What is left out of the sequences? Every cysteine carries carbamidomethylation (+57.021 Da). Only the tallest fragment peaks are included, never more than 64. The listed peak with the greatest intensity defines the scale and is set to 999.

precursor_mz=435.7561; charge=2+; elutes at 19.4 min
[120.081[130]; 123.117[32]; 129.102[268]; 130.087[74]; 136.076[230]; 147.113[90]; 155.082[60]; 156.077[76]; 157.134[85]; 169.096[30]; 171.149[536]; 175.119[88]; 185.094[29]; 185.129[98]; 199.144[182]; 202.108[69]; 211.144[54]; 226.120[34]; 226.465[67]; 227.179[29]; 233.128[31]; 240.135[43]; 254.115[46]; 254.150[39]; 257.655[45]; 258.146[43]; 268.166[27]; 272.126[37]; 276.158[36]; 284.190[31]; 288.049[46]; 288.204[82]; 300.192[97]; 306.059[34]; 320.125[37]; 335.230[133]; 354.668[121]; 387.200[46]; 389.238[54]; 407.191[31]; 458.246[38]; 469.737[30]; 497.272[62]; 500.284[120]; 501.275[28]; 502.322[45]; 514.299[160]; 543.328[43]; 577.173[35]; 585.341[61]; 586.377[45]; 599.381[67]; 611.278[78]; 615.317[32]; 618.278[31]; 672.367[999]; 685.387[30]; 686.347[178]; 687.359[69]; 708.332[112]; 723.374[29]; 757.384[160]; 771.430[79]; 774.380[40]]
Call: VVSAPEIR - 0.98
PTMs: none
Molecular formula: C38H67N11O12
Monoisotopic mass: 869.4971 Da
Backbone bonds with an ion: 6 of 7
Observed mass: 869.498 Da
Order not fixed by the main ion series: P5-E6
Matched peaks: a2 (171.149) | y1 (175.119) | b2 (199.144) | internal VSA-18 (240.135) | y4^2 (257.655) | internal VSA (258.146) | b3-18 (268.166) | y2 (288.204) | y4-17 (497.272) | y4 (514.299) | y5 (585.341) | y6 (672.367) | y7 (771.430)

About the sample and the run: Proteins were proteolysed with trypsin. Fragmentation: HCD; instrument: orbitrap.